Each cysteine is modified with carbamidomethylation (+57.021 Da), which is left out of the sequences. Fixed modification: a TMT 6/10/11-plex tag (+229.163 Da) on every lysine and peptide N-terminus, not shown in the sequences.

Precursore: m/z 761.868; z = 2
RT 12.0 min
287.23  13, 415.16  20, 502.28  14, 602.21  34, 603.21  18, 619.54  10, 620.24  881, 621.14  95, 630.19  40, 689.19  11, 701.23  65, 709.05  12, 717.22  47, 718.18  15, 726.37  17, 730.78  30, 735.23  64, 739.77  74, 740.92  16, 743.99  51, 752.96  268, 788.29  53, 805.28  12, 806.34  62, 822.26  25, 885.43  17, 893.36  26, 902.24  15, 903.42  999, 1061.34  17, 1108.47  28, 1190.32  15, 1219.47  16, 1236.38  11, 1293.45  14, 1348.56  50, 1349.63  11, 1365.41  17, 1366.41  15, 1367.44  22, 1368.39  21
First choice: GQSQASN[Deamidated]GTGTER
Estimated confidence: 0.99
Could also be: none in contention
Molecular formula: C56[13C]4H100N19[15N]O26 | Bond coverage: 6 of 12 | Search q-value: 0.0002 | Source protein: GRAM domain-containing protein 4 (Gramd4, Q8CB44) | Residues: 200-212 | Species: Mus musculus | Order not shown by the fragments: G1-Q2, S3-Q4, G8-E12
Identified fragments:
287.23  13 (unknown), 415.16  20 (b2), 502.28  14 (unknown), 602.21  34 (unknown), 603.21  18 (unknown), 619.54  10 (unknown), 620.24  881 (y6), 621.14  95 (y6 isotope), 630.19  40 (b4), 689.19  11 (unknown), 701.23  65 (b5), 709.05  12 (unknown), 717.22  47 (y7-H2O), 718.18  15 (unknown), 726.37  17 (unknown), 730.78  30 (unknown), 735.23  64 (y7), 739.77  74 (unknown), 740.92  16 (unknown), 743.99  51 (unknown), 752.96  268 (parent-H2O^2), 788.29  53 (b6), 805.28  12 (unknown), 806.34  62 (unknown), 822.26  25 (y8), 885.43  17 (unknown), 893.36  26 (y9), 902.24  15 (unknown), 903.42  999 (b7), 1061.34  17 (unknown), 1108.47  28 (y11), 1190.32  15 (unknown), 1219.47  16 (unknown), 1236.38  11 (unknown), 1293.45  14 (unknown), 1348.56  50 (b12), 1349.63  11 (b12 isotope), 1365.41  17 (unknown), 1366.41  15 (unknown), 1367.44  22 (unknown), 1368.39  21 (unknown)

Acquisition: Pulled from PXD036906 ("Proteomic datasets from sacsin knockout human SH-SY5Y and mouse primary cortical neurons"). Organism(s): Mus musculus. For digestion, trypsin was used. Method used for fragmentation: CID. Low-resolution MS/MS; allow 0.5 m/z on fragment masses.